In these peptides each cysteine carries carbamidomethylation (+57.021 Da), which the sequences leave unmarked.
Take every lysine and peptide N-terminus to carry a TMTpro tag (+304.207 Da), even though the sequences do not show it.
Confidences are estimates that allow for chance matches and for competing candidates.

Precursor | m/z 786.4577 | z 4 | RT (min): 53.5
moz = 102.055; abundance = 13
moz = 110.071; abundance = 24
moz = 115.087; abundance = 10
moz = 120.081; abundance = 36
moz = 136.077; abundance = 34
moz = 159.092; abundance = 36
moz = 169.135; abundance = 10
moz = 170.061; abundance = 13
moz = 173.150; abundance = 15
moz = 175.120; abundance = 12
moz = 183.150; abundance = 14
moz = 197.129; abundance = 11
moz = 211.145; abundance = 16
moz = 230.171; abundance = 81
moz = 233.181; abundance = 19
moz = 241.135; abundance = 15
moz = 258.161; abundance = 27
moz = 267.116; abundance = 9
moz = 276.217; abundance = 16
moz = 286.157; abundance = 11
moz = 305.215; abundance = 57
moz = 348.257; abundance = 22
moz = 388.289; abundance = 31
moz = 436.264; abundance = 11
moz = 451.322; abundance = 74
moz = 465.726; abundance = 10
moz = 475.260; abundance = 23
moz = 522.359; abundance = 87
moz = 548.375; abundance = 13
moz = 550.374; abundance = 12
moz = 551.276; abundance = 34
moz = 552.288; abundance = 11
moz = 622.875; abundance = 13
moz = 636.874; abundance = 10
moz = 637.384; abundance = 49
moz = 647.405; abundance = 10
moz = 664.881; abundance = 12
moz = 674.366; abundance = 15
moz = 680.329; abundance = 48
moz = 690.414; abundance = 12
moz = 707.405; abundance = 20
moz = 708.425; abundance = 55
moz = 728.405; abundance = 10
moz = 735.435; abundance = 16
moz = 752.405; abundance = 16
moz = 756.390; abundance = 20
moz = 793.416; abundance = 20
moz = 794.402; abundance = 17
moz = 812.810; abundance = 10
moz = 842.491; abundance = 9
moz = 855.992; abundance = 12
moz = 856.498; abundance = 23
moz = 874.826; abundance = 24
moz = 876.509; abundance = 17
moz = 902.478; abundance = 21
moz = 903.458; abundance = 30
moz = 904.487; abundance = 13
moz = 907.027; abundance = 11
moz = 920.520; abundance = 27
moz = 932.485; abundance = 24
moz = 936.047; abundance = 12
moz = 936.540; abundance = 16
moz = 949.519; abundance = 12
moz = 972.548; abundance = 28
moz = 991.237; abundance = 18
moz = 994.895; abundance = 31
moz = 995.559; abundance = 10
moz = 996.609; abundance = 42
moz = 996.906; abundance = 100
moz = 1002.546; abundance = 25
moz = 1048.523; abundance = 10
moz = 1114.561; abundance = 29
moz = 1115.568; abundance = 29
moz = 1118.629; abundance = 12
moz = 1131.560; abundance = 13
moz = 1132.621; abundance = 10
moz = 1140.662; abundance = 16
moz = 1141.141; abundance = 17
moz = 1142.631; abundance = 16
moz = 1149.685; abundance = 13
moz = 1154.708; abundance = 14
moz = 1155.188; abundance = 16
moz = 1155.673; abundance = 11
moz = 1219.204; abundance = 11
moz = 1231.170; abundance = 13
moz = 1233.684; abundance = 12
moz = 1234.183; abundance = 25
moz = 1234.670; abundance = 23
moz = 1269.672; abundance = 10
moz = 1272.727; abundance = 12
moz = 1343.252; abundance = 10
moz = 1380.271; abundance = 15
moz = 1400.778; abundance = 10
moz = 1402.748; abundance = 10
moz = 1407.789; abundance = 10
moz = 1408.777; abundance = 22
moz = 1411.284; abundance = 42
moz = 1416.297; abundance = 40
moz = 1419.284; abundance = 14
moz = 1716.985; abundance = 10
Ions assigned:
451.322 → y1
522.359 → y2
637.384 → y3
708.425 → y4
936.047 → y11++
436.264 → b1
680.329 → b3
793.416 → b4
949.519 → b5
475.260 → b5++
1272.727 → b8
636.874 → b8++
855.992 → b12++
920.520 → b13++
690.414 → y4-H2O
932.485 → b5-NH3
1142.631 → b7-NH3
102.055 → imm(E)
136.077 → imm(Y)
305.215 → intact tag
856.498 → b12++ isotope
Proposed peptide: MDELRPLIPVLEEYKADAK [99%]
Modified residues: only the fixed ones
Formula: C124[13C]21H239N27[15N]6O40S
Mass error: +2.8 ppm
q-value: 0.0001
Taxon: Mus musculus
Observed mass: 3141.802 Da

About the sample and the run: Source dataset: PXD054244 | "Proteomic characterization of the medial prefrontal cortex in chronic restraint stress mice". The specimen is from Mus musculus. The digesting enzyme was trypsin. Run on Orbitrap Fusion Lumos.